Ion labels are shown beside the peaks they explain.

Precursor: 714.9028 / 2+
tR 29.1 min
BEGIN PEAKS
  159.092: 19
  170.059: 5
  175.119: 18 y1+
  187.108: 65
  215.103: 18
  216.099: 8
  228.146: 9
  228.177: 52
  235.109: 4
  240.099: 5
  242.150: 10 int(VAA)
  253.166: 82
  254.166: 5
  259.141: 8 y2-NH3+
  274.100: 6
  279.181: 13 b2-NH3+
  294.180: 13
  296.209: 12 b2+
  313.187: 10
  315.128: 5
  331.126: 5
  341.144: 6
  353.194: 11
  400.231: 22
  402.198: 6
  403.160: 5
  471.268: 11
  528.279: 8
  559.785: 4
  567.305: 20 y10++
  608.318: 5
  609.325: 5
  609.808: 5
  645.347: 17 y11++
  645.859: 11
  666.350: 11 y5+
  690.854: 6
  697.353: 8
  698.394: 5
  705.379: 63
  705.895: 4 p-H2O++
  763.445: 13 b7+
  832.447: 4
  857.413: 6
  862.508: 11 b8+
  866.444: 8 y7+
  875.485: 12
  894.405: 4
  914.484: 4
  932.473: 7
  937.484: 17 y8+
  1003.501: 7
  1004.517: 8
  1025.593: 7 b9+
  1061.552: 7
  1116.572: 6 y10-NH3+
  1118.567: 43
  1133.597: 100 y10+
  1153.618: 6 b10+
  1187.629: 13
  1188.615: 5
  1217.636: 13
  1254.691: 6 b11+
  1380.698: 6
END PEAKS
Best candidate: [Delta:H(2)C(2)]-LRPVAAEVYQTR
Chance of being right: 75%
Also possible: -
Precursor neutral mass: 1427.791 Da

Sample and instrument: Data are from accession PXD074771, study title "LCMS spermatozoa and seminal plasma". Taxon: Equus caballus. Conditions of this sample: material: seminal plasma. enzyme=trypsin. Peptides were fragmented with HCD and the spectra were recorded on Q Exactive HF.